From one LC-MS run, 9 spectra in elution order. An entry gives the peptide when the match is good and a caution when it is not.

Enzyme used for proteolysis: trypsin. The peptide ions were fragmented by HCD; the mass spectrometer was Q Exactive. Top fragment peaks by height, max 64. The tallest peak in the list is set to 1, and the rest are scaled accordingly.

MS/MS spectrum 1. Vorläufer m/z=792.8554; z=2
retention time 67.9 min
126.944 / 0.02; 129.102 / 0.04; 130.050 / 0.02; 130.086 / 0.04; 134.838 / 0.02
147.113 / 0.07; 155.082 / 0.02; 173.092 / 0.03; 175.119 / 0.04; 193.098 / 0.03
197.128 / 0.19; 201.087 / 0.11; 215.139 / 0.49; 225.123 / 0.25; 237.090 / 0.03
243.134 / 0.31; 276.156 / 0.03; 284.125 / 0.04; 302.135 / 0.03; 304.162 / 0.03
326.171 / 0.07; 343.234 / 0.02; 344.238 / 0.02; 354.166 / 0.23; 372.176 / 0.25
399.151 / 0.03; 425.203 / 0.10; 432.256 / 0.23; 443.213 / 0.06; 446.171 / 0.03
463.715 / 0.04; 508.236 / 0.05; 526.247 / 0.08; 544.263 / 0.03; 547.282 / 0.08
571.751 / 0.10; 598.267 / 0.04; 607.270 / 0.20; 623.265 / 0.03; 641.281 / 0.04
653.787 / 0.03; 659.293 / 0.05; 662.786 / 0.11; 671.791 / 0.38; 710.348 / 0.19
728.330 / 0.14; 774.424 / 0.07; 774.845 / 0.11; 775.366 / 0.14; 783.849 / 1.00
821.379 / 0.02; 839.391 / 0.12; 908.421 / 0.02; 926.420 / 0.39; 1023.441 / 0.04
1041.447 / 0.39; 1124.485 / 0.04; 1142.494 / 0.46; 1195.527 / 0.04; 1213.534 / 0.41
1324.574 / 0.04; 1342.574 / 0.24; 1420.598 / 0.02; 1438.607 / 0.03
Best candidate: unknown

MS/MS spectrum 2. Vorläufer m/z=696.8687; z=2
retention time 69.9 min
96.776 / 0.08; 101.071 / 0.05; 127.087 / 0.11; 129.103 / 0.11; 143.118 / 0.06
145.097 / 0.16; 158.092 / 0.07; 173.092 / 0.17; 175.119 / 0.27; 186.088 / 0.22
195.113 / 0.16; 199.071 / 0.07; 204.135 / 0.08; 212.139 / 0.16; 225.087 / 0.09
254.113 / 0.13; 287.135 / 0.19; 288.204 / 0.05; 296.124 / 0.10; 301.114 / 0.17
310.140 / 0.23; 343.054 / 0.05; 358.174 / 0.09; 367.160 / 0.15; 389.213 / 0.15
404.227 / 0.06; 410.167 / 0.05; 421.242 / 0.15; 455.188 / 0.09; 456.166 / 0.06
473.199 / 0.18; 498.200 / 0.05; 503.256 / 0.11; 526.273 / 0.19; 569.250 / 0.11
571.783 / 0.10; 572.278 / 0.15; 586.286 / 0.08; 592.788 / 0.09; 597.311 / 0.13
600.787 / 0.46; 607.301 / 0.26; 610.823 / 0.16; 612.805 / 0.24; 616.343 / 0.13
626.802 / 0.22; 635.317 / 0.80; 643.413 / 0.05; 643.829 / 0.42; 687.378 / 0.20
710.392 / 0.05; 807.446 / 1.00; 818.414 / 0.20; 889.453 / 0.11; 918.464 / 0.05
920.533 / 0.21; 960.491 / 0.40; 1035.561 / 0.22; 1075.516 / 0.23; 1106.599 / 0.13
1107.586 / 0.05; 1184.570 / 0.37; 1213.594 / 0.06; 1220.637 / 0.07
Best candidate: unassigned

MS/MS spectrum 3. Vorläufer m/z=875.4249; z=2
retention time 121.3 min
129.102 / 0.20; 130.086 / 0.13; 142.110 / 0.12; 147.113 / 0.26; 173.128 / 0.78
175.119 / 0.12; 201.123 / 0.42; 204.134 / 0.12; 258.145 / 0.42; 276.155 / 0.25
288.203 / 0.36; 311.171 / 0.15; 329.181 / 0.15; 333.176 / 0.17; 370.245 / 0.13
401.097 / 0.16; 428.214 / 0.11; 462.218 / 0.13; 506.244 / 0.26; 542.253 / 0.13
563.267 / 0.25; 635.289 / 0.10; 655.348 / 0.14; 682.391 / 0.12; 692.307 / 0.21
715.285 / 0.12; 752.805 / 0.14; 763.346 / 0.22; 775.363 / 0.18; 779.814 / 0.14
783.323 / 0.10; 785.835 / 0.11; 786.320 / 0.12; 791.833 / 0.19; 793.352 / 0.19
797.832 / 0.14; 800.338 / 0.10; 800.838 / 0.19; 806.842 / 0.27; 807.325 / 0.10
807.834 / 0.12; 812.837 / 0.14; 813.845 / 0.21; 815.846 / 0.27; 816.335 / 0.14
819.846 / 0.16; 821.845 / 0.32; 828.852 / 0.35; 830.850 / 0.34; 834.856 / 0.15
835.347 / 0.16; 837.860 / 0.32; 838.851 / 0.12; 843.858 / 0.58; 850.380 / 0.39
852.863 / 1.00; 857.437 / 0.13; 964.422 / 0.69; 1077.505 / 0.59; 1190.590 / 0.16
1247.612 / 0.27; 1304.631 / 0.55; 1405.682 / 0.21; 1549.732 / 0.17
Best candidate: SIGSTGGLLNSAETEE(cam)K [20%]; SIGSTGGLLNSAETE(cam)EK [20%]
Localization is not certain.
Annotated peaks (first sequence): y1-H2O 129.102, y1-NH3 130.086, y1 147.113, a2 173.128, b2 201.123, b3 258.145, int TGGL 329.181, y2 333.176, b5-H2O 428.214, y3 462.218, b7-H2O 542.253, y4 563.267, y5 692.307, y6 763.346, y15 2+ 775.363, y7 850.380, y8 964.422, y9 1077.505, y10 1190.590, y11 1247.612, y12 1304.631, y13 1405.682, y15 1549.732

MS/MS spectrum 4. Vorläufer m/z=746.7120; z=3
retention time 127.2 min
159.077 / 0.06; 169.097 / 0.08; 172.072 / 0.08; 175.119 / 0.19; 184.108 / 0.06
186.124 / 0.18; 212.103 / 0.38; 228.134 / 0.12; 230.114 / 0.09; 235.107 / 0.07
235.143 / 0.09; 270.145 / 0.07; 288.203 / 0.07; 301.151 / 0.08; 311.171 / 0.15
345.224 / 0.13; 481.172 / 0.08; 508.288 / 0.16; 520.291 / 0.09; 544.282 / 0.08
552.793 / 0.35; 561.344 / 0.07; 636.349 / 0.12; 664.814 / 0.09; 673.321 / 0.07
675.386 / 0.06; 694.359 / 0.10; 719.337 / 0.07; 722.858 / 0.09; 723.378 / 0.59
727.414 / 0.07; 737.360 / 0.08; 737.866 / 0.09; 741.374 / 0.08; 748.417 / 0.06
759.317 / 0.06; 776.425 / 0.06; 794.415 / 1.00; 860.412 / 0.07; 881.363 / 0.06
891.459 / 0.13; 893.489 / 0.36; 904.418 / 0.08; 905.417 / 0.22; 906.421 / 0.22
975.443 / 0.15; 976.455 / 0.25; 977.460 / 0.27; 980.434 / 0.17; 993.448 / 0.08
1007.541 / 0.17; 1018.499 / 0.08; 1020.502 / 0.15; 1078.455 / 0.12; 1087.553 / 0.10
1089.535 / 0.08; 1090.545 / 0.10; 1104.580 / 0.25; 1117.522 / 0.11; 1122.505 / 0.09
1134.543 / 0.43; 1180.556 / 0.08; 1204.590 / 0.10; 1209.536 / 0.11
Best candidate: (cam)-VYKLNTDENPNVASQYGIR [50%]; VYK(cam)LNTDENPNVASQYGIR [25%]
Localization is not certain.
Annotated peaks (first sequence): int AS 159.077, y1 175.119, int NP-CO 184.108, int NP 212.103, int LN 228.134, y2 288.203, int PNV 311.171, y3 345.224, y4 508.288, y10-NH3 2+ 544.282, y10 2+ 552.793, b4 561.344, y5 636.349, b11-NH3 2+ 664.814, b11 2+ 673.321, b5 675.386, b12 2+ 722.858, y6 723.378, b6 776.425, y7 794.415, b7 891.459, y8 893.489, b8 1020.502, y10-NH3 1087.553, y10 1104.580, b9-NH3 1117.522, b9 1134.543

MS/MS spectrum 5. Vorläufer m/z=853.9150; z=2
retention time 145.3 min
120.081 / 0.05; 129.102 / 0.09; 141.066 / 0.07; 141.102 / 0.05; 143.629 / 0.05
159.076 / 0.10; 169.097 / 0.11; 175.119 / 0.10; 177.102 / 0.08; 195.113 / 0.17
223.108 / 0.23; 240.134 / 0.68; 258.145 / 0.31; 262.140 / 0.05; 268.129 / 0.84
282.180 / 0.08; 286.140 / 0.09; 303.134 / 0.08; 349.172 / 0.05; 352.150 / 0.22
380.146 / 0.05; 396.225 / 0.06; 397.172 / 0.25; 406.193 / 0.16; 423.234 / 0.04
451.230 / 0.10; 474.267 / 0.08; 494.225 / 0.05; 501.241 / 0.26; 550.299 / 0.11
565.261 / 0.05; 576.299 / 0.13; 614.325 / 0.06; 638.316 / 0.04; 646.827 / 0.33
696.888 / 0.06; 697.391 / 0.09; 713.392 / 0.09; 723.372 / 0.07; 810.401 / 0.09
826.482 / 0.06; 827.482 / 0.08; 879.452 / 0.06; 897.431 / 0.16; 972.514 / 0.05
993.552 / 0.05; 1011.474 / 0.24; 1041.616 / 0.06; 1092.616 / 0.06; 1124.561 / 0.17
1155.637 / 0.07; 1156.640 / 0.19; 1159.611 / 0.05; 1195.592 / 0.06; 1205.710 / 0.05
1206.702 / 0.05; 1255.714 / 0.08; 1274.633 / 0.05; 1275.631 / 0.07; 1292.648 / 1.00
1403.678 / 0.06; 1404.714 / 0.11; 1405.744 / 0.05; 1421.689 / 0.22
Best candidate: E(cam)VEPALNSSFGLGSKD [50%]; (cam)-EVEPALNSSFGLGSKD [5%]
Localization is not certain.
Annotated peaks (first sequence): imm. F 120.081, int PA-CO 141.102, a1 159.076, int PA 169.097, a2 258.145, y2 262.140, b2-H2O 268.129, int PAL 282.180, b2 286.140, y3 349.172, int PALN 396.225, b3-H2O 397.172, y4 406.193, b4-H2O 494.225, b5-H2O 565.261, y6 576.299, y13-NH3 2+ 638.316, y13 2+ 646.827, y7 723.372, b7 810.401, b8 897.431, y10 1011.474, y11 1124.561, y12 1195.592, y13-H2O 1274.633, y13-NH3 1275.631, y13 1292.648, y14-H2O 1403.678, y14 1421.689

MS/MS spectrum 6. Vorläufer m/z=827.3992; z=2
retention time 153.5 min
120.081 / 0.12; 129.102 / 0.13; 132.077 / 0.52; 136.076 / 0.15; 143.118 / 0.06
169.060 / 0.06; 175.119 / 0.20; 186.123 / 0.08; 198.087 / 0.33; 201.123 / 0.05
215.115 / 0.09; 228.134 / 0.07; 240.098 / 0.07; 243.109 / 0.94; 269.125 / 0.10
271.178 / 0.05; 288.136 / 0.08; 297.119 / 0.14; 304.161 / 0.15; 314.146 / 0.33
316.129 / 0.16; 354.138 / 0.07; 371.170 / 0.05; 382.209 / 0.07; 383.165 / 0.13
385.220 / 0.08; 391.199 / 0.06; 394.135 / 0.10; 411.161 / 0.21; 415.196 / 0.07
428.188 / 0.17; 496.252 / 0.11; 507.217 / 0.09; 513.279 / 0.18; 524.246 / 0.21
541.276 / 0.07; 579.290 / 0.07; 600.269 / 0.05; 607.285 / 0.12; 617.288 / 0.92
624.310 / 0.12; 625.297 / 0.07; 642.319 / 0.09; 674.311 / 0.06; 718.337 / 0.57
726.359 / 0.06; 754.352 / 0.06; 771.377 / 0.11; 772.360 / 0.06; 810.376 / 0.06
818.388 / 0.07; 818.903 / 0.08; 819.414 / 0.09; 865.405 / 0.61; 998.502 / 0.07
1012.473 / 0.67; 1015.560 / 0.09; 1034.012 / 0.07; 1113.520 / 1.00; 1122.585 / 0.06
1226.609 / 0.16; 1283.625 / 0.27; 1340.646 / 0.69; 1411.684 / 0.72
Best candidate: (cam)-GQAGGLTFFTPSEER [40%]
Annotated peaks: imm. F 120.081, y1 175.119, a2 215.115, int GGL 228.134, b2 243.109, b3-NH3 297.119, y2 304.161, b3 314.146, b4-NH3 354.138, b4 371.170, b5-NH3 411.161, y3-H2O 415.196, b5 428.188, a6 513.279, b6-NH3 524.246, b6 541.276, y5 617.288, b7-H2O 624.310, b7-NH3 625.297, b7 642.319, y6 718.337, b8-H2O 771.377, b8-NH3 772.360, precursor-H2O 2+ 818.388, y7 865.405, y8 1012.473, y9 1113.520, y10 1226.609, y11 1283.625, y12 1340.646, y13 1411.684

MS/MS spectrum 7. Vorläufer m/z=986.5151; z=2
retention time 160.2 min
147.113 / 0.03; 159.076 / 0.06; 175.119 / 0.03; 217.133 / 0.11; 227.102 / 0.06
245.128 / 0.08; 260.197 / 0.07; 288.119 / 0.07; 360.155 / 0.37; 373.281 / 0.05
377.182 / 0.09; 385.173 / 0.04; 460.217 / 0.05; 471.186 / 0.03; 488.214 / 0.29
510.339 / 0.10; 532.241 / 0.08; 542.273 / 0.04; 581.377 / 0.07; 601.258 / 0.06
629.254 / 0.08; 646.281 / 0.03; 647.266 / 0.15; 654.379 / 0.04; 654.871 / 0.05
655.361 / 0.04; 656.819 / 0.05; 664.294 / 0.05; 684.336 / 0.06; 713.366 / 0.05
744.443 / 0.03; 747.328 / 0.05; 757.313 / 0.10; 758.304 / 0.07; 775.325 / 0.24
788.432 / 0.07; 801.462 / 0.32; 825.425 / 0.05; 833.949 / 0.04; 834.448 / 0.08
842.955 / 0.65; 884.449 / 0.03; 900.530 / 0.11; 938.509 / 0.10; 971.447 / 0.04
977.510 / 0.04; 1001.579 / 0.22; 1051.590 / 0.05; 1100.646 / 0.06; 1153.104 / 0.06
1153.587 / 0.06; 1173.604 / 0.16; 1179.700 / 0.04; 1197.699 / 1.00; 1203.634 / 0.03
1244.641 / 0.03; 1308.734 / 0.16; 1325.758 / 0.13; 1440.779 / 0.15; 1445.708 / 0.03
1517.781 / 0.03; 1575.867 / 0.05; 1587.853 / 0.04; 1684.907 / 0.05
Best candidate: SGE(me)PFDQPVTVGYAHILK [70%]
Annotated peaks: y1 147.113, int PF-CO 217.133, int PF 245.128, y2 260.197, b3 288.119, int PFD 360.155, y3 373.281, b4 385.173, int PFDQ 488.214, y4 510.339, b5 532.241, y5 581.377, b6-H2O 629.254, b6 647.266, y12-H2O 2+ 654.379, y12-NH3 2+ 654.871, int PFDQPV 684.336, y6 744.443, a7 747.328, b7-H2O 757.313, b7-NH3 758.304, b7 775.325, y7 801.462, y15-H2O 2+ 833.949, y15-NH3 2+ 834.448, y15 2+ 842.955, y8 900.530, b9 971.447, precursor-H2O 2+ 977.510, y9 1001.579, y10 1100.646, y11 1197.699, y12-NH3 1308.734, y12 1325.758, y13 1440.779, y14 1587.853, y15 1684.907

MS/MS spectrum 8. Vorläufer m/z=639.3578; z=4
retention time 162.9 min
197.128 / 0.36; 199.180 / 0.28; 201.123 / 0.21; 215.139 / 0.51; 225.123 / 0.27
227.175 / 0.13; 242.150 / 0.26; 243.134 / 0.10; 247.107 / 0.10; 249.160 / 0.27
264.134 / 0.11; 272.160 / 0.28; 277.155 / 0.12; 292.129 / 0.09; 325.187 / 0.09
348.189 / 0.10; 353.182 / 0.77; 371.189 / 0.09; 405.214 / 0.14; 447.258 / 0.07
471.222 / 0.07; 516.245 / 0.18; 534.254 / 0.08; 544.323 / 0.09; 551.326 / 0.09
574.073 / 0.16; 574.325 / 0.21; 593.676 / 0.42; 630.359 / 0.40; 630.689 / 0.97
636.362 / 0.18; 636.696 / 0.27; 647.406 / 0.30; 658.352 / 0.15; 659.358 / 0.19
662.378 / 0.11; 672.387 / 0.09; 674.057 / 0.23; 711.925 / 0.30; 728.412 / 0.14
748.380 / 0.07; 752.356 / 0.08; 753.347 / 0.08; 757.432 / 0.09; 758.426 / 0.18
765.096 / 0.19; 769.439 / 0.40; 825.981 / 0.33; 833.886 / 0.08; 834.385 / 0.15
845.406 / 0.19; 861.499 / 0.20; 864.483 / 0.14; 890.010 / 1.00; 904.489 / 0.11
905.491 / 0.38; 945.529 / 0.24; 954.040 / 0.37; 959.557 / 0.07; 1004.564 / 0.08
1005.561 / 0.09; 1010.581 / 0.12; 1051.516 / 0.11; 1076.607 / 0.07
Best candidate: ELQYLQGAIDEPKRPLAAIVGGSK at M+1 [99%]
Explained intensity: 57%
Annotated peaks: a2 215.139, b2-H2O 225.123, int LQ 242.150, b2 243.134, int YL-CO 249.160, int QY-CO 264.134, y6-NH3 2+ 272.160, int YL 277.155, int QY 292.129, y4 348.189, b3-H2O 353.182, b3 371.189, int LQY 405.214, y5 447.258, b4-H2O 516.245, b4 534.254, y18 3+ 593.676, y19 3+ 636.362, y19 3+ iso1 636.696, y13 2+ 647.406, y20 3+ 674.057, y14 2+ 711.925, y21 3+ 728.412, y15 2+ 769.439, y16 2+ 825.981, y17 2+ 861.499, y18 2+ 890.010, y19-NH3 2+ 945.529, y19 2+ 954.040, y20 2+ 1010.581

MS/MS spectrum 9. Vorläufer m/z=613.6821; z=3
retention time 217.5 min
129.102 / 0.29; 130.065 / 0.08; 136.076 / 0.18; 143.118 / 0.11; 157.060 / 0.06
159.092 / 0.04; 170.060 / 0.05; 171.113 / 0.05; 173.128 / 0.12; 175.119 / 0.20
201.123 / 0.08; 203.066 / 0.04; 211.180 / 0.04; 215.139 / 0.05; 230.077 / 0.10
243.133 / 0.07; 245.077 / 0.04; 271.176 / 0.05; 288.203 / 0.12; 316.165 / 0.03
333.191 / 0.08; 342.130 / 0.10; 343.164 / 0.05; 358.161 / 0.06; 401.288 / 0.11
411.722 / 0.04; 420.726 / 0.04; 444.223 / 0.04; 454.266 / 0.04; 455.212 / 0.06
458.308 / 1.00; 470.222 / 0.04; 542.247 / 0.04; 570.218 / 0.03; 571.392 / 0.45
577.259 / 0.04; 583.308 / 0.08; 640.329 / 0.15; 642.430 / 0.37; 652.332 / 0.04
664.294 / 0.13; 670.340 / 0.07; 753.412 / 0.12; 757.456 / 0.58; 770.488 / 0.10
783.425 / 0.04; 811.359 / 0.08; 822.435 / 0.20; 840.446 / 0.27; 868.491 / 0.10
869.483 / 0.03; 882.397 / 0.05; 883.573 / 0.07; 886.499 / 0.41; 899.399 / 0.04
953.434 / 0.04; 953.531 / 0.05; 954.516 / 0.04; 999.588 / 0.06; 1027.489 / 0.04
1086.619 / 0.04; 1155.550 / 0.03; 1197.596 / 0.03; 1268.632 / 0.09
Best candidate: GVKPED(me)LSLEDALGLLR [50%]; GVKPE(me)DLSLEDALGLLR [25%]; GVK(me)PEDLSLEDALGLLR [10%]
Localization is not certain.
Annotated peaks (first sequence): a2 129.102, int LG-CO 143.118, int LG 171.113, int LS-CO 173.128, y1 175.119, int LS 201.123, int D(me)L-CO 215.139, int D(me)L 243.133, int ED 245.077, y2-NH3 271.176, y2 288.203, int LED 358.161, y3 401.288, b8-H2O 2+ 411.722, b8 2+ 420.726, int VKPE 454.266, y4 458.308, y5 571.392, b6 640.329, y6 642.430, b7 753.412, y7 757.456, b8-H2O 822.435, b8 840.446, y8-H2O 868.491, y8 886.499, b9 953.531, y9 999.588, y10 1086.619, b11 1197.596, b12 1268.632